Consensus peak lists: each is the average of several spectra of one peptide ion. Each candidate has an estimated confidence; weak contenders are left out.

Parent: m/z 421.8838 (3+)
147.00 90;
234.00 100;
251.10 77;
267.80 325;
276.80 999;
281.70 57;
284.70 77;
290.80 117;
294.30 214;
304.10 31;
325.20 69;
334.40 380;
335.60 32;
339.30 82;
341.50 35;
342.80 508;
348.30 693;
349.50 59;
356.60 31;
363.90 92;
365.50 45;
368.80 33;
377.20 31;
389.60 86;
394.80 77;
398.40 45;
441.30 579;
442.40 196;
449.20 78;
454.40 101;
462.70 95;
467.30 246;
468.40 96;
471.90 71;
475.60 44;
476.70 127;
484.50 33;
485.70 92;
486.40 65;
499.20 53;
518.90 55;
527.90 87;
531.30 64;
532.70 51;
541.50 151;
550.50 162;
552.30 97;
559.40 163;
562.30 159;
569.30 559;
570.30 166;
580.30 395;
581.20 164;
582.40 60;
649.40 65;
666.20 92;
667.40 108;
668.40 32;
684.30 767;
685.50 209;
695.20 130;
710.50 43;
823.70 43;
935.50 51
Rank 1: IHESIDQFFK
Certainty: 0.99
Calculated mass: 1262.6295 Da
Backbone bonds with an ion: 7 of 9
From protein: Hydroxamate-type ferrichrome siderophore peptide synthetase (sib1, Q9P7T1)
Fragment ions:
  147.00 y1+
  251.10 b2+
  290.80 b5++
  294.30 y2+
  339.30 b6-H2O++
  342.80 y5++
  348.30 b6++
  441.30 y3+
  442.40 y3+ isotope
  449.20 b4-H2O+
  467.30 b4+
  468.40 b4+ isotope
  476.70 b8-H2O++
  485.70 b8++
  550.50 b9-H2O++
  559.40 b9++
  562.30 b5-H2O+
  569.30 y4+
  570.30 y4+ isotope
  580.30 b5+
  581.20 b5+ isotope
  684.30 y5+
  695.20 b6+

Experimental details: Sample: Schizosaccharomyces pombe. Method used for fragmentation: CID. MS2 resolution: low (0.5 m/z tolerance).